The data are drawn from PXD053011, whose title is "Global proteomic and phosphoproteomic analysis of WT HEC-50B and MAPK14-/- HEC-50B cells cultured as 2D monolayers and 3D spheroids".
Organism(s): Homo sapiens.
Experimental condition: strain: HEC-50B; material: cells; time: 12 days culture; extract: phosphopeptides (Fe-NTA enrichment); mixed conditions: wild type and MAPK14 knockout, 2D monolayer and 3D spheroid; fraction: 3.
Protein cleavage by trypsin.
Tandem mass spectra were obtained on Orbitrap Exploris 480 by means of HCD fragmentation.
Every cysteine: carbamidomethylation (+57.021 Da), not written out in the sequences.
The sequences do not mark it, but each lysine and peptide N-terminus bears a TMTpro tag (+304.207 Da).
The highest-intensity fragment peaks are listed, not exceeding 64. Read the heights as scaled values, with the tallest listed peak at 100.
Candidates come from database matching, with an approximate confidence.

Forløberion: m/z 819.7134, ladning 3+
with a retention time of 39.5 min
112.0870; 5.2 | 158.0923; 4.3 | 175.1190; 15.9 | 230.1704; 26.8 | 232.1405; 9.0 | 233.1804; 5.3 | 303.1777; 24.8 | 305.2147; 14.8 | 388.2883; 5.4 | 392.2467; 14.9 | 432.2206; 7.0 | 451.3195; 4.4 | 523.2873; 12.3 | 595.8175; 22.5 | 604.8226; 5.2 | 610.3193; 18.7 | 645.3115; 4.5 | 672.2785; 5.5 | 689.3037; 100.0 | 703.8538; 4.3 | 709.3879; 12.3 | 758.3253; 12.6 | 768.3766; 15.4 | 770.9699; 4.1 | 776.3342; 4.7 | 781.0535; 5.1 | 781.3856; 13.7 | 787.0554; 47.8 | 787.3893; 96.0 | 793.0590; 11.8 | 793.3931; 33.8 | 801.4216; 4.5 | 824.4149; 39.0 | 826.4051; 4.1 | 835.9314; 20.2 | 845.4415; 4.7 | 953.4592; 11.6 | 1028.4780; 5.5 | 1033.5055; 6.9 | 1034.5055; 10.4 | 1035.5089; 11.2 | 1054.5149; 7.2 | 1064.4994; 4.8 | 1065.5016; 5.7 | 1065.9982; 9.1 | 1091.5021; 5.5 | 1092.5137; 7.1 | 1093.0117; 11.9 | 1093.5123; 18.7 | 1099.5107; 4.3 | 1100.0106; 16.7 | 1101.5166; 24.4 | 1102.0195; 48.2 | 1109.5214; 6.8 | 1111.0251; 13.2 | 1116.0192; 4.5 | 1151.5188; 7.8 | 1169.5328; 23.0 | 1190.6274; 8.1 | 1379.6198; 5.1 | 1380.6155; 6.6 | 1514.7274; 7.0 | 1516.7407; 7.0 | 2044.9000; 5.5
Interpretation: SMSVDETDKS(ph)PCEAGR (99%)
Modifications: phosphorylation on S10
Mass error: -1.1 ppm
Matched intensity: 60%
Bonds covered: 14 of 15
Source protein: Cordon-bleu protein-like 1 (COBLL1, Q53SF7)
Interpreted peaks: 175.1190 = y1, 232.1405 = y2, 303.1777 = y3, 432.2206 = y4, 689.3037 = y6, 392.2467 = b1, 523.2873 = b2, 610.3193 = b3, 709.3879 = b4, 824.4149 = b5, 953.4592 = b6, 1054.5149 = b7, 1169.5328 = b8, 801.4216 = b9++, 158.0923 = y1-NH3, 672.2785 = y6-NH3, 758.3253 = y7-H3PO4, 1190.6274 = y8-H3PO4, 595.8175 = y8-H3PO4++, 703.8538 = y10-H3PO4++, 768.3766 = y11-H3PO4++, 1151.5188 = b8-H2O, 835.9314 = b10-H3PO4++, 787.0554 = parent-H3PO4+++, 112.0870 = R-NH3 immonium, 305.2147 = whole tag, 787.3893 = parent-H3PO4+++ isotope